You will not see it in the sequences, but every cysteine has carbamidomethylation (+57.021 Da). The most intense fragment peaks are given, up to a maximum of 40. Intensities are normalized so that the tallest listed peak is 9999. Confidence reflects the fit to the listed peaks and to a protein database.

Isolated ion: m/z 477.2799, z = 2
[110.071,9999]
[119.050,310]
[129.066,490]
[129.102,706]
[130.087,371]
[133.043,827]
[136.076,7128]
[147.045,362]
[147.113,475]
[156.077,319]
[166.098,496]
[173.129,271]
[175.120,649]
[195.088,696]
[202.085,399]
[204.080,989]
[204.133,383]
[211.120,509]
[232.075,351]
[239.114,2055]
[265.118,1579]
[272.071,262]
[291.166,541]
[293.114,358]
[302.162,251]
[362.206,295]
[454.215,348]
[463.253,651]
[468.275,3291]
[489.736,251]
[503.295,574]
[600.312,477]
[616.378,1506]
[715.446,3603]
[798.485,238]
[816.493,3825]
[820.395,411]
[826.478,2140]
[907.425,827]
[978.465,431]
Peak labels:
y1 +R	175.120
y4 +VQT	503.295
y5 +L	616.378
y6 +V	715.446
y7 +T	816.493
b2 +HT	239.114
y7-18	798.485
a2	211.120
parent-18(2+)	468.275
imm H	110.071
Assignment: HTVLVQTR [secure, 99%]
PTMs: none; Molecular formula: C41H72N14O12; Calculated monoisotopic mass: 952.5454 Da; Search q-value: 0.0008; Protein match: Fibronectin (FN1, P02751); Protein's organism: Homo sapiens; Neutral mass: 952.545 Da; Termini: one end was not made by the enzyme; Residues the ladder does not order: V5-T7

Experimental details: This sample is of Homo sapiens origin. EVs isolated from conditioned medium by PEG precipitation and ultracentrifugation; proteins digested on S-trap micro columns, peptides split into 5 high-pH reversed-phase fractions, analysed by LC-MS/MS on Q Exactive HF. The sample: strain: primary bone marrow mesenchymal stem cells; material: extracellular vesicles from conditioned medium; treatment: 3D dynamic aggregate culture; medium: alpha-MEM with 10% EV-depleted fetal bovine serum; extract: PEG precipitation, S-trap digest, high pH reversed-phase fractionation. The enzyme used for digestion was trypsin. Spectra were acquired on Q Exactive HF.